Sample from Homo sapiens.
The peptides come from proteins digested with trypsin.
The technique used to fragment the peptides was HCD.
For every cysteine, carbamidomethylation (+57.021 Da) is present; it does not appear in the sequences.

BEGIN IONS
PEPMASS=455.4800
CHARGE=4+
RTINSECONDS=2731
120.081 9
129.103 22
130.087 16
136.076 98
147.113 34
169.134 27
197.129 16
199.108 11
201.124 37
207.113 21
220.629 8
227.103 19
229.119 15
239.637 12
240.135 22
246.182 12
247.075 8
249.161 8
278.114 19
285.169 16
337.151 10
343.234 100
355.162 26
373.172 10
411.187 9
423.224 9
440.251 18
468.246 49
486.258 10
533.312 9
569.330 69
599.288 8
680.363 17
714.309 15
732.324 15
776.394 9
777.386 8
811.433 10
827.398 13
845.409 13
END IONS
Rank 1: EKDIMDLYNQPEPVK [0.99]
Modified residues: none
Calculated mass: 1817.8870 Da
Precursor error: +2.2 ppm
From protein: Interleukin-36 alpha (IL36A, Q9UHA7)
Residues: 89-103
Organism: Homo sapiens
Measured neutral mass: 1817.891 Da
Stretches of unproven order: E1-D3, M5-D6, N9-Q10, P11-E12
Interpreted peaks:
129.103: y(1)-H2O
130.087: y(1)-NH3
136.076: imm Y
147.113: y(1)
169.134: internal PV-CO
197.129: internal PV
199.108: internal PE-CO
201.124: internal DI-CO
227.103: internal PE
229.119: internal DI
240.135: b(2)-H2O
246.182: y(2)
247.075: internal MD
278.114: internal YN
285.169: y(5) 2+
343.234: y(3)
355.162: b(3)-H2O
373.172: b(3)
423.224: internal PEPV
468.246: b(4)-H2O
486.258: b(4)
569.330: y(5)
599.288: b(5)-H2O
680.363: y(6)-NH3
714.309: b(6)-H2O
732.324: b(6)
811.433: y(7)
827.398: b(7)-H2O
845.409: b(7)